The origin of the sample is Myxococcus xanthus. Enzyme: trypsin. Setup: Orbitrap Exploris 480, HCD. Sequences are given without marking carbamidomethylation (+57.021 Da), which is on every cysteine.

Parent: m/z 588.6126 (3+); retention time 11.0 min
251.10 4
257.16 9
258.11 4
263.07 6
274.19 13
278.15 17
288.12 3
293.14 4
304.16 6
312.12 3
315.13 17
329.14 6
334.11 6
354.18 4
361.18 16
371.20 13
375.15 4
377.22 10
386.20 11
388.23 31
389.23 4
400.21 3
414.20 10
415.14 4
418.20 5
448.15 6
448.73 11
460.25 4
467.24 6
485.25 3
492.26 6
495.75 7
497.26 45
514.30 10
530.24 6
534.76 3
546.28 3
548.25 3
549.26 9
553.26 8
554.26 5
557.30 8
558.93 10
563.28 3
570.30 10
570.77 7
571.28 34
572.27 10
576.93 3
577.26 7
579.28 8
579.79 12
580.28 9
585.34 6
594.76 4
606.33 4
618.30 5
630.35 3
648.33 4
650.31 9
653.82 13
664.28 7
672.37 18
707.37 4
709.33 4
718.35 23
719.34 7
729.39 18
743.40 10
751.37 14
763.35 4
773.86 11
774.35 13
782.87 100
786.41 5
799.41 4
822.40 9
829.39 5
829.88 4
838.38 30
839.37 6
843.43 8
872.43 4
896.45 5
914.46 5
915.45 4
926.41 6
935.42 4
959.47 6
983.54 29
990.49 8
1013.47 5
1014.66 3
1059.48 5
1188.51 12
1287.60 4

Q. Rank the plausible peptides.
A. AQEEARQEATSADVMK (prob. 99%)

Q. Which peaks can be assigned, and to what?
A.
ion	m/z
y2	278.15
y3	377.22
y4	492.26
y5	563.28
y6	650.31
y7	751.37
y8	822.40
y11(2+)	618.30
y12(2+)	653.82
y13(2+)	718.35
y14(2+)	782.87
b3	329.14
b9	1013.47
y13-H2O(2+)	709.33
y14-H2O(2+)	773.86
y14-NH3(2+)	774.35
y15-NH3(2+)	838.38
b3-NH3	312.12
b10-NH3(2+)	549.26
int TSAD	375.15